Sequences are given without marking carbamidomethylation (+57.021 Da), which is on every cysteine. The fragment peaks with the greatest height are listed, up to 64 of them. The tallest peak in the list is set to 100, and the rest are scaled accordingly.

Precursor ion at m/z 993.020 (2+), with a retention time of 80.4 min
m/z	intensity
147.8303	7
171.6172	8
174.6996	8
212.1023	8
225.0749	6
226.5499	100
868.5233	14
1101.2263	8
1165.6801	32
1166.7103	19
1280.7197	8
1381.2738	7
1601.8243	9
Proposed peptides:
1) NPTAASYDPSLPAEVLIAR, probability 0.90
Formula: C88H141N23O29
Matched intensity: 27%
Backbone bonds with an ion: 4 of 18
Source protein: Uncharacterized protein (FOMPIDRAFT_1025842, S8F0N3)
Position in protein: 239-257
Annotated peaks:
b2: 212.1023
y8: 868.5233
y11: 1165.6801
y12: 1280.7197

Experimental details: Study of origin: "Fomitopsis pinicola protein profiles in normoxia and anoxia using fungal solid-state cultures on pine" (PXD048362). Organism: Fomitopsis pinicola. The sample was digested using trypsin. Instrument = Orbitrap Exploris 480.